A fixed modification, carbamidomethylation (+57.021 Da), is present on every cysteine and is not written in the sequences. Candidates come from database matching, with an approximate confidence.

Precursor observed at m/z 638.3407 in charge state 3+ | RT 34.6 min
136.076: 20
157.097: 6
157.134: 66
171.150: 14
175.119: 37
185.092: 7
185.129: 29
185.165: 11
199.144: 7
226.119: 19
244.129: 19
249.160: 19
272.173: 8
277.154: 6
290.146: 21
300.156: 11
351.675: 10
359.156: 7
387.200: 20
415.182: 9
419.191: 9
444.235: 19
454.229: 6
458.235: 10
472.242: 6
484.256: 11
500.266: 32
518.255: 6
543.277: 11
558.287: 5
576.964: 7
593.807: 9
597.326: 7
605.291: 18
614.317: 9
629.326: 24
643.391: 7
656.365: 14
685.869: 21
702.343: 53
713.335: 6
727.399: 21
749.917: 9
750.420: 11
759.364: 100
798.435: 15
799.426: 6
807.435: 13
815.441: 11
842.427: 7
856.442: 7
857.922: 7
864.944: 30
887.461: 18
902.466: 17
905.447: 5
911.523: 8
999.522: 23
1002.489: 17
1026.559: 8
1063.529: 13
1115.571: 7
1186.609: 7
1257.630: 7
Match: ALDDKLAALN(+0.98)KGPSVEDR (confident)
Mods: deamidation on N10; Calculated mass: 1911.9902 Da; Cleavages seen: 16 of 17; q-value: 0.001; Measured neutral mass: 1912.000 Da; Order taken from the database: A1-L2
Ion assignments: internal PS-CO 157.097; a2 157.134; y1 175.119; internal PS 185.092; b2 185.129; internal DK 244.129; y2 290.146; b3 300.156; y6++ 351.675; internal DDK 359.156; b4 415.182; y3 419.191; y8++ 444.235; internal LDDK 472.242; y4 518.255; b5 543.277; y10++ 558.287; y16+++ 576.964; y11++ 593.807; b12-H2O++ 597.326; y5 605.291; y12++ 629.326; b6 656.365; y13++ 685.869; y6 702.343; b7 727.399; y14++ 749.917; y14++ iso1 750.420; y7 759.364; b8 798.435; y15++ 807.435; y16++ 864.944; y8 887.461; b9 911.523; y9 1002.489; b10 1026.559; y10 1115.571; y11 1186.609

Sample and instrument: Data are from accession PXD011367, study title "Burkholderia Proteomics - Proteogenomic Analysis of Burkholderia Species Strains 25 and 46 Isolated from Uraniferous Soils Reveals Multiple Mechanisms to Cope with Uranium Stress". Sample: Burkholderia sp. H5.7(2011). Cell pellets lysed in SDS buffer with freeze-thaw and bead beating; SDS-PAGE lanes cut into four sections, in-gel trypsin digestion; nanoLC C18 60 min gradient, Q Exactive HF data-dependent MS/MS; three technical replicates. Sample conditions: strain: SRS-46; genome: SAMN08567954; material: cells; treatment: untreated (no uranium); dose: 0 µM uranium; time: 1 day; medium: 4 M medium with 0.04% yeast extract. The protein sample was treated with trypsin for digestion.